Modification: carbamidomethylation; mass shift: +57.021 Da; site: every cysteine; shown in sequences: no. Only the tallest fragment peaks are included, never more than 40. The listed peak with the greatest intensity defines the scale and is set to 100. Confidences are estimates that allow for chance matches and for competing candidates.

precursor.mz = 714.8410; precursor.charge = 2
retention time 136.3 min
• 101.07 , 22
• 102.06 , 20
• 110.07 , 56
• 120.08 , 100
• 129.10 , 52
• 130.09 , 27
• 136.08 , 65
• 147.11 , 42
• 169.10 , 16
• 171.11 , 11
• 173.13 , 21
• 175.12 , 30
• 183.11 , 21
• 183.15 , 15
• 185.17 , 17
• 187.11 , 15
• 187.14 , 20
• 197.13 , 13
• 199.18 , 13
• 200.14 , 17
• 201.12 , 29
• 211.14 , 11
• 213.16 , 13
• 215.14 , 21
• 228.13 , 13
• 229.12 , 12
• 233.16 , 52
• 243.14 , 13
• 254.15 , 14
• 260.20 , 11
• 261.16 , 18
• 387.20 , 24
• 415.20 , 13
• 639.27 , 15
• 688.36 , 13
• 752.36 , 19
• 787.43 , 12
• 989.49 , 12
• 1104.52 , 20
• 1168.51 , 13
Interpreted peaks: y1 +R (175.12) | y5 (639.27) | y6 +L (752.36) | y10 (1168.51) | b2 +LF (261.16) | y6-CH4SO (688.36) | y7-CH4SO (787.43) | y9-CH4SO (989.49) | y10-CH4SO (1104.52) | a2 (233.16) | imm E (102.06) | imm F (120.08)
Match: LFDSDVLESM[Oxidation]TR
Certainty: 90%
Theoretical neutral mass: 1427.6602 Da | Error: +5.0 ppm | Backbone bonds with an ion: 4 of 11 | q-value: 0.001 | Precursor neutral mass: 1427.667 Da

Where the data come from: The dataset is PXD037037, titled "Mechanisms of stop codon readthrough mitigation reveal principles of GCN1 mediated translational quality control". Organisms in this study: Caenorhabditis elegans and Homo sapiens. Enzyme used for proteolysis: trypsin. Acquisition: HCD on Q Exactive HF.